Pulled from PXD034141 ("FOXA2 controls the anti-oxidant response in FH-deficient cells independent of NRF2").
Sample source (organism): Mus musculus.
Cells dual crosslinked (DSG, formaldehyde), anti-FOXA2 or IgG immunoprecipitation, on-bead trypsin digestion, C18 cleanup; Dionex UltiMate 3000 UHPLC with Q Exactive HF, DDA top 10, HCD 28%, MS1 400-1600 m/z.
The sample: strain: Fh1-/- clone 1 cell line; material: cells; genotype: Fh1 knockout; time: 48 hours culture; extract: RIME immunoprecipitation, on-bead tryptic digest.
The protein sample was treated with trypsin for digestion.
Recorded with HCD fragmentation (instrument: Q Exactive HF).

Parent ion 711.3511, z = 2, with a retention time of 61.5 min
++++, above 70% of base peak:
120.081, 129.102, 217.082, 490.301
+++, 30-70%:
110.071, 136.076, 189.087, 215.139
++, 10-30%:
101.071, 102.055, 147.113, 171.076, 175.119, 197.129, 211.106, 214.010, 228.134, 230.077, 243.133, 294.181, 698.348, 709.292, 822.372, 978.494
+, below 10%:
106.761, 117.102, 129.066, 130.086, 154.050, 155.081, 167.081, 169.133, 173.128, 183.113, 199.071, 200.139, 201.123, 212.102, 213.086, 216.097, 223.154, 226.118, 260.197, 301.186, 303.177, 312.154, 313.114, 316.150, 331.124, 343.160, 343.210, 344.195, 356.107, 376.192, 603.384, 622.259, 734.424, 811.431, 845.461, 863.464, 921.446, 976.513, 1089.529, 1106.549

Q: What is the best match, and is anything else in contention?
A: SEVQDEMLPVFK (confidence 99%)

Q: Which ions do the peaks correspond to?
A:
y1: 147.11
y2: 294.18
y4: 490.30
y5: 603.38
y6: 734.42
y7: 863.46
y8: 978.49
y9: 1106.55
b2: 217.08
b3: 316.15
y1-H2O: 129.10
y1-NH3: 130.09
y7-H2O: 845.46
y9-NH3: 1089.53
b2-H2O: 199.07
a2: 189.09
internal-VQD: 343.16
internal-PVF: 344.20
immonium Q: 101.07
immonium E: 102.06
immonium F: 120.08

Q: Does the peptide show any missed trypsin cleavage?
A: No site was missed.

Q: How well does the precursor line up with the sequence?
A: Using the theoretical m/z of 711.3527, one obtains an error of -2.2 ppm.

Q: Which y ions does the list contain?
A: y1, y2, y4, y5, y6, y7, y8 and y9.